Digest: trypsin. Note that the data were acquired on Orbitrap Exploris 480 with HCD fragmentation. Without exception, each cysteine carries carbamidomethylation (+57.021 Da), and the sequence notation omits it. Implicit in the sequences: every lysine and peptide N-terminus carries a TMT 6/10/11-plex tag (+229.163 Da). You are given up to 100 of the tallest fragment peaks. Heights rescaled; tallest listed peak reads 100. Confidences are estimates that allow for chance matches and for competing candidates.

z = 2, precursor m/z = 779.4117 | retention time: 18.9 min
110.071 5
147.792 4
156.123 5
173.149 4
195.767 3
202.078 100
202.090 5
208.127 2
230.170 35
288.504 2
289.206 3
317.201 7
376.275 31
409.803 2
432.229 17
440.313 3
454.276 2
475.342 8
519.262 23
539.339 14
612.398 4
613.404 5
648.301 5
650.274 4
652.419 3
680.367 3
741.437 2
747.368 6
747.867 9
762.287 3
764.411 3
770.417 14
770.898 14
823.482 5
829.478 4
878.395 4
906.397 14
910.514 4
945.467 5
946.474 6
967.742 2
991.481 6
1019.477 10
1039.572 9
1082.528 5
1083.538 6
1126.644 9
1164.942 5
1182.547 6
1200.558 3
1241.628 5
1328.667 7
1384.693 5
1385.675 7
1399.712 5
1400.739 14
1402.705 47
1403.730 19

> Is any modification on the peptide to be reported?
None.

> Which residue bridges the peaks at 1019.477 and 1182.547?
Gap: 163.070 | Match: tyrosine (Y) | Residue mass: 163.063

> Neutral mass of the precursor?
That works out to 1556.809 Da: (m/z − 1.00728) × 2.

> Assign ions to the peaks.
- y1 +K, 376.275
- y2 +Y, 539.339
- y3 +I, 652.419
- y5 +GN, 823.482
- y6 +S, 910.514
- y7 +E, 1039.572
- y9 +SD, 1241.628
- b1 +S, 317.201
- b3 +SD, 519.262
- b4 +E, 648.301
- b7 +SGN, 906.397
- b8 +I, 1019.477
- b9 +Y, 1182.547
- a1, 289.206
- a8, 991.481
- parent-H2O++, 770.417
- parent-NH3++, 770.898
- tag ion, 230.170

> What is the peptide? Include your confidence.
SSDESGNIYK (confidence 98%)

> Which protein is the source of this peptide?
DUF5689 domain-containing protein (EU348_17615, A0A411DR90, Chryseobacterium indologenes), residues 75 to 84.